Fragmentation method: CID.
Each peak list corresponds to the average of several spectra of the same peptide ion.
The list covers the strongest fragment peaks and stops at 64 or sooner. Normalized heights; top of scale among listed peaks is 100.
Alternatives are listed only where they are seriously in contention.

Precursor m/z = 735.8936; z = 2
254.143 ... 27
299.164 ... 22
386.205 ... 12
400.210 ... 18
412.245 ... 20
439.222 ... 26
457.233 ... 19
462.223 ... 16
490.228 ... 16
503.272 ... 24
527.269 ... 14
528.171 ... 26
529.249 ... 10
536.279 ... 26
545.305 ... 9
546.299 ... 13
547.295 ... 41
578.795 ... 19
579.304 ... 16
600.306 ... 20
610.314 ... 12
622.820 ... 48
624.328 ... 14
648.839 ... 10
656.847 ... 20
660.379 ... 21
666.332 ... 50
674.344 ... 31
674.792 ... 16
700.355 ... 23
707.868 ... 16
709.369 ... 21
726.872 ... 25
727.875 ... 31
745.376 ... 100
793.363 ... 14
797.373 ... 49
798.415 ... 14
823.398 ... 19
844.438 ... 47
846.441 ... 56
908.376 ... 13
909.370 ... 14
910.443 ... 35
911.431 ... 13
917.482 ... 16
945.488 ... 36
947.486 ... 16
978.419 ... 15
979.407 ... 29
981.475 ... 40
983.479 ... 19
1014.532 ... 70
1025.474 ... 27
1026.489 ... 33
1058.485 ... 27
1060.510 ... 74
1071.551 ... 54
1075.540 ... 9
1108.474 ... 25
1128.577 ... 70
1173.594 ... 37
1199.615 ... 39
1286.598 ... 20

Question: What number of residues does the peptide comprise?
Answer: It contains 16 residues.

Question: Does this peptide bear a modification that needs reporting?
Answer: No, nothing to report.

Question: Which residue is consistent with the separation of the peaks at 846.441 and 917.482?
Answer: A difference of 71.041 is observed; it matches alanine (A), residue mass 71.037.

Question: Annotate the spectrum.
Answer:
| m/z | ion |
|---|---|
| 547.30 | y5 |
| 660.38 | y6 |
| 846.44 | y8 |
| 917.48 | y9 |
| 1014.53 | y10 |
| 1071.55 | y11 |
| 536.28 | y11(2+) |
| 1128.58 | y12 |
| 1199.62 | y13 |
| 600.31 | y13(2+) |
| 656.85 | y14(2+) |
| 700.36 | y15(2+) |
| 400.21 | b5 |
| 457.23 | b6 |
| 527.27 | y11-18(2+) |
| 254.14 | b3-18 |
| 439.22 | b6-18 |
| 793.36 | b10-18 |
| 726.87 | precursor-18(2+) |
| 299.16 | internal-LAGG |

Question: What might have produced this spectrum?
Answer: ASLAGGPAGELSALEK (prob. 0.99)

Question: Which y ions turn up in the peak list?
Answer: y5, y6, y8, y9, y10, y11, y12, y13, y14 and y15.

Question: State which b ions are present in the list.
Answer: b5 and b6.

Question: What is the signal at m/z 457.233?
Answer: The identity of the m/z 457.233 peak is b6: the first 6 residues (ASLAGG), charge 1+.